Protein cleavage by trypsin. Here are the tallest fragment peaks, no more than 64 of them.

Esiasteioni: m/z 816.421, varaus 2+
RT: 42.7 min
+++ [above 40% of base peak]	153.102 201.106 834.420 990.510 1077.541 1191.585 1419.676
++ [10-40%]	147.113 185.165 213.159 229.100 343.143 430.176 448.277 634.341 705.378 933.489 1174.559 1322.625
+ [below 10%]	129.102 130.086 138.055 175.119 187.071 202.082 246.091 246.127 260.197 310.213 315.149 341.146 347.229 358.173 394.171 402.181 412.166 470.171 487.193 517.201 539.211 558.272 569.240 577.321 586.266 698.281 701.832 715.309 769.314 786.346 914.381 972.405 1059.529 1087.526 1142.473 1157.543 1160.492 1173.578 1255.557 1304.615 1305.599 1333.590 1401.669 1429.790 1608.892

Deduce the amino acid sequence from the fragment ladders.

The precursor appears at m/z 816.421 with charge 2+; its neutral mass is 1630.827 Da.

From the C-terminus, the y series, with water plus one proton (19.018) as its origin:
y1 147.113: +128.095 = K
y2 260.197: +113.084 = L/I
y3 347.229: +87.032 = S
y4 448.277: +101.048 = T
y5 577.321: +129.044 = E
y6 634.341: +57.020 = G
y7 705.378: +71.037 = A
y8 834.420: +129.042 = E
y9 933.489: +99.069 = V
y10 990.510: +57.021 = G
y11 1077.541: +87.031 = S
y12 1191.585: +114.044 = N
y13 1322.625: +131.040 = M
y14 1419.676: +97.051 = P
Between the last y ion and the whole peptide (MH+): 212.16 = tentatively L/I + V, order unknown

b-ion ladder, read starting at the N-terminus, from a single proton (1.007):
b2 213.159: +212.152 = tentatively L/I + V, order unknown
b3 310.213: +97.054 = P

Combined: (212.152 Da)PMNSGVEAGETSLK. These steps give only the mass of each gap. Each L may be isoleucine.

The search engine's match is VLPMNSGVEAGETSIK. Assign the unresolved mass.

212.152: VL, 212.152 by calculation
Total: 1630.824 Da calculated, 1630.827 Da from the precursor.

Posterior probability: 99%
Assigned peaks: 1191.585 [y12], 834.420 [y8], 201.106 [int. PM-CO], 990.510 [y10], 1419.676 [y14], 1077.541 [y11], 1322.625 [y13], 705.378 [y7], 229.100 [int. PM], 343.143 [int. PMN], 185.165 [a2], 634.341 [y6], 933.489 [y9], 1174.559 [y12-NH3], 448.277 [y4], 147.113 [y1], 430.176 [int. PMNS], 213.159 [b2], 129.102 [y1-H2O], 1173.578 [y12-H2O], 586.266 [int. PMNSGV], 347.229 [y3], 487.193 [int. PMNSG], 202.082 [int. NS], 130.086 [y1-NH3], 260.197 [y2], 246.091 [int. MN], 310.213 [b3], 577.321 [y5], 701.832 [y14-NH3²⁺], 1305.599 [y13-NH3], 1059.529 [y11-H2O], 358.173 [int. NSGV], 187.071 [int. GE], 1401.669 [y14-H2O], 1304.615 [y13-H2O]